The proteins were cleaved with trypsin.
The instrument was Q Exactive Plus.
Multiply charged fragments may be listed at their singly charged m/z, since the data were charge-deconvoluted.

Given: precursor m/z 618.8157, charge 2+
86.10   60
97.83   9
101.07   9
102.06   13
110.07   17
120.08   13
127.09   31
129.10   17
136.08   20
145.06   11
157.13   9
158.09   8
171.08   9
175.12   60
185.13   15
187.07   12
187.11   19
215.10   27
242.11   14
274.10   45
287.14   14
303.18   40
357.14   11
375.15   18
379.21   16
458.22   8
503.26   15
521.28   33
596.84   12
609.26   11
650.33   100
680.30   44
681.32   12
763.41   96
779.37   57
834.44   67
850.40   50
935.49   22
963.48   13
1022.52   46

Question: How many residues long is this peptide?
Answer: Length: 12 residues.

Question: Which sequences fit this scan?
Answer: VDSTAIEAFGAR 99%

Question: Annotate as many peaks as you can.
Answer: 86.10 [immonium L/I], 102.06 [immonium E], 120.08 [immonium F], 157.13 [int AI-CO], 158.09 [y1-NH3+], 175.12 [y1+], 185.13 [int AI], 187.11 [a2+], 215.10 [b2+], 303.18 [y3+], 375.15 [int DSTA], 503.26 [y10-NH3++], 521.28 [y5+], 650.33 [y6+], 763.41 [y7+], 834.44 [y8+], 935.49 [y9+], 1022.52 [y10+]

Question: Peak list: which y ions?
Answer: y1, y3, y5, y6, y7, y8, y9 and y10.

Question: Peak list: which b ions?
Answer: b2.

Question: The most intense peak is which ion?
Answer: The signal at m/z 650.33 corresponds to y6+, namely the last 6 residues (EAFGAR), charge 1+.